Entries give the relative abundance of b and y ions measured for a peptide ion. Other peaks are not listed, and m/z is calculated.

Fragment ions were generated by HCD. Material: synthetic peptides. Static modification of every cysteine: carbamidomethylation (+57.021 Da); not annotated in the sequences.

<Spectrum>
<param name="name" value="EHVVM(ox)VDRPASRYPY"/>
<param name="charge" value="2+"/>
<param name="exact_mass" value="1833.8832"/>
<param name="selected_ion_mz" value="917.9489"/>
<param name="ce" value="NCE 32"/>
<x>267.11 279.13 366.18 442.20 465.25 505.26 598.30 612.28 685.33 697.35 756.37 778.89 826.38 853.42 1009.52</x>
<intensity>100 46 93 9 29 42 4 7 7 26 10 6 15 50 67</intensity>
<annotation>"b2+" "y2+" "b3+" "y3+" "b4+" "y8++" "y4+" "b5+" "y5+" "b12++" "y6+" "b13++" "b7+" "y7+" "y8+"</annotation>
</Spectrum>

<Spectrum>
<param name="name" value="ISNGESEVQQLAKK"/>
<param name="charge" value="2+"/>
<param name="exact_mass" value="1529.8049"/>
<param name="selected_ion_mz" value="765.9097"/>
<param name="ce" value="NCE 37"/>
<x>147.11 201.12 275.21 315.17 346.24 372.19 459.33 501.23 515.80 580.32 587.39 608.83 665.85 709.37 715.45 814.51 943.56 1030.59 1159.63 1216.65 1330.70 1417.73</x>
<intensity>30 25 33 4 35 5 35 3 5 4 24 13 11 20 37 43 28 100 15 33 18 13</intensity>
<annotation>"y1+" "b2+" "y2+" "b3+" "y3+" "b4+" "y4+" "b5+" "y9++" "y10++" "y5+" "y11++" "y12++" "y13++" "y6+" "y7+" "y8+" "y9+" "y10+" "y11+" "y12+" "y13+"</annotation>
</Spectrum>

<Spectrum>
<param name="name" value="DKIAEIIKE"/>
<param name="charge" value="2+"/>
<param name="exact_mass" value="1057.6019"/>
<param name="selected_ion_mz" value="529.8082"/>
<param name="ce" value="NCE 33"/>
<x>148.06 244.13 276.16 357.21 389.24 428.25 456.28 472.29 502.32 557.29 631.37 670.38 702.40 783.46 815.49 911.56</x>
<intensity>20 73 100 45 32 17 3 15 15 20 16 41 76 26 62 2</intensity>
<annotation>"y1+" "b2+" "y2+" "b3+" "y3+" "b4+" "b8++" "y8++" "y4+" "b5+" "y5+" "b6+" "y6+" "b7+" "y7+" "b8+"</annotation>
</Spectrum>

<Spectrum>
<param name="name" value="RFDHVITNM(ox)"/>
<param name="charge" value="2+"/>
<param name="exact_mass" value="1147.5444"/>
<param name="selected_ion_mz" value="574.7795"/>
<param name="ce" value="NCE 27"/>
<x>166.05 278.63 280.10 304.18 328.17 381.14 384.71 419.20 435.24 492.26 494.23 556.26 593.30 655.33 730.36 768.42 869.46 983.51</x>
<intensity>65 4 45 2 22 57 21 21 15 21 18 31 2 66 4 100 28 25</intensity>
<annotation>"y1+" "b4++" "y2+" "b2+" "b5++" "y3+" "b6++" "b3+" "b7++" "b8++" "y4+" "b4+" "y5+" "b5+" "y6+" "b6+" "b7+" "b8+"</annotation>
</Spectrum>

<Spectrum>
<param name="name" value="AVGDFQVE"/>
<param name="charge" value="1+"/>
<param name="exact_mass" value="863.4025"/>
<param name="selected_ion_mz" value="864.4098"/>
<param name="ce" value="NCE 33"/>
<x>148.06 171.11 228.13 247.13 343.16 490.23 618.29 717.36</x>
<intensity>51 67 36 17 100 66 96 30</intensity>
<annotation>"y1+" "b2+" "b3+" "y2+" "b4+" "b5+" "b6+" "b7+"</annotation>
</Spectrum>

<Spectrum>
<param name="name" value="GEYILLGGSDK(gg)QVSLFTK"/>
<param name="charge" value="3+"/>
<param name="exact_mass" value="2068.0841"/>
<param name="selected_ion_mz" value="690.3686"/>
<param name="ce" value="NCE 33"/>
<x>147.11 187.07 248.16 298.18 350.13 395.23 463.22 508.31 532.81 576.30 595.34 633.84 662.35 690.86 694.41 747.40 803.94 822.47 1064.61 1266.67 1323.69 1380.71 1493.80</x>
<intensity>27 41 53 5 100 47 34 24 12 17 79 30 15 51 42 43 30 42 13 11 7 36 10</intensity>
<annotation>"y1+" "b2+" "y2+" "y5++" "b3+" "y3+" "b4+" "y4+" "y8++" "b5+" "y5+" "y10++" "y11++" "y12++" "y6+" "y13++" "y14++" "y7+" "y8+" "y10+" "y11+" "y12+" "y13+"</annotation>
</Spectrum>

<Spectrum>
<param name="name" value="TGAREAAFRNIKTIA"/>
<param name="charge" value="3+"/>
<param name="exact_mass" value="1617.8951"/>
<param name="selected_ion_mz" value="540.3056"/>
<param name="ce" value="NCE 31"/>
<x>159.08 203.14 304.19 432.28 480.75 515.26 537.78 552.83 594.32 657.33 658.37 695.40 708.89 765.43</x>
<intensity>1 18 2 1 3 2 6 1 13 2 100 5 32 2</intensity>
<annotation>"b2+" "y2+" "y3+" "y4+" "b9++" "b5+" "b10++" "y10++" "b11++" "b7+" "b12++" "y12++" "b13++" "b14++"</annotation>
</Spectrum>

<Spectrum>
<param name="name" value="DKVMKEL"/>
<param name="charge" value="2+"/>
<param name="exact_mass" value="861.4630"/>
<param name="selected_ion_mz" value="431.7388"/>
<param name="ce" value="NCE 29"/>
<x>132.10 244.13 261.14 343.20 366.19 374.23 389.24 474.24 520.28 602.33 619.35 731.38 747.44</x>
<intensity>40 66 10 48 39 71 60 24 77 14 100 15 1</intensity>
<annotation>"y1+" "b2+" "y2+" "b3+" "b6++" "y6++" "y3+" "b4+" "y4+" "b5+" "y5+" "b6+" "y6+"</annotation>
</Spectrum>

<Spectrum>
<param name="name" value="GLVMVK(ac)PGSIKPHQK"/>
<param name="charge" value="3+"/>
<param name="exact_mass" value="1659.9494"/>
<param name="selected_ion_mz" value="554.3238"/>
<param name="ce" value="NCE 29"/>
<x>147.11 171.11 270.18 275.17 401.22 447.76 496.29 500.29 509.28 581.34 630.87 637.38 696.40 745.93 750.46 837.49 894.52 991.57 1161.67</x>
<intensity>7 33 51 4 35 1 55 7 20 74 54 4 89 33 2 2 6 100 5</intensity>
<annotation>"y1+" "b2+" "b3+" "y2+" "b4+" "y8++" "y9++" "b5+" "y4+" "y10++" "y11++" "y5+" "y12++" "y13++" "y6+" "y7+" "y8+" "y9+" "y10+"</annotation>
</Spectrum>

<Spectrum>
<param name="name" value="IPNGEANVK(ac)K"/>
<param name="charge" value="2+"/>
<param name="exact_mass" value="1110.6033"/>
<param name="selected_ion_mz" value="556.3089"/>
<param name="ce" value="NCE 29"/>
<x>147.11 211.14 317.22 325.19 416.29 451.24 499.77 511.25 530.33 601.37 730.41 787.43 795.40 901.47 965.51 998.53</x>
<intensity>8 4 7 1 2 1 100 1 3 6 2 11 2 19 2 8</intensity>
<annotation>"y1+" "b2+" "y2+" "b3+" "y3+" "y8++" "y9++" "b5+" "y4+" "y5+" "y6+" "y7+" "b8+" "y8+" "b9+" "y9+"</annotation>
</Spectrum>